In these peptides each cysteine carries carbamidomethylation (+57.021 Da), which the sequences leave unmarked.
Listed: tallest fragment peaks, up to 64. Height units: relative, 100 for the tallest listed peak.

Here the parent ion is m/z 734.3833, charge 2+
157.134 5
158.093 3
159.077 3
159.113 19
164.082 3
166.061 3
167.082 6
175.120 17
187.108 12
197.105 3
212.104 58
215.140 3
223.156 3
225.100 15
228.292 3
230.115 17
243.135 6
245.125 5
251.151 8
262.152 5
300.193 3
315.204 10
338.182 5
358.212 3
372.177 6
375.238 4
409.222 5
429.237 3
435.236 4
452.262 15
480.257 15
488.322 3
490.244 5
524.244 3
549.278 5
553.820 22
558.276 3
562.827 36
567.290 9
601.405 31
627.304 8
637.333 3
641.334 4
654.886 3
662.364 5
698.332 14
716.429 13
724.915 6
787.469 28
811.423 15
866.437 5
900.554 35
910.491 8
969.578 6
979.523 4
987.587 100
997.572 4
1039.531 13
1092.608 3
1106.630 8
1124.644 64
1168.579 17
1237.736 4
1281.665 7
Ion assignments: [(175.12, "y1+ +R"), (490.24, "y3+ +WE"), (627.30, "y4+ +H"), (698.33, "y5+ +A"), (811.42, "y6+ +I"), (910.49, "y7+ +V"), (1039.53, "y8+ +E"), (1168.58, "y9+ +E"), (1281.67, "y10+ +L"), (641.33, "y10++"), (187.11, "b2+ +SV"), (300.19, "b3+ +L"), (429.24, "b4+ +E"), (558.28, "b5+ +E"), (158.09, "y1-NH3+"), (159.11, "a2+")]
Peptide call: SVLEEVIAHWER [firm]
Elemental formula: C66H102N18O20 | Error: +0.2 ppm | Bond coverage: 9 of 11 | Order not fixed by the main ion series: S1-V2, W10-E11
Likely also present: ASAIHSLADLLLSR (2+), giving b2+ 159.08, b3+ 230.12, y2+ 262.15, y3+ 375.24, b5+ 480.26, y4+ 488.32, b6+ 567.29, y5+ 601.41, y6+ 716.43, y7+ 787.47, b9+ 866.44, y8+ 900.55, b10+ 979.52, y9+ 987.59, b11+ 1092.61, y10+ 1124.64, y11+ 1237.74

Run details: The specimen is from Bombyx mori. Sample details: material: whole animal; time: pupa, day 3 post-pupation; stage: pupa. Digest: trypsin. Precursors were fragmented using HCD; instrument: Orbitrap Exploris 480.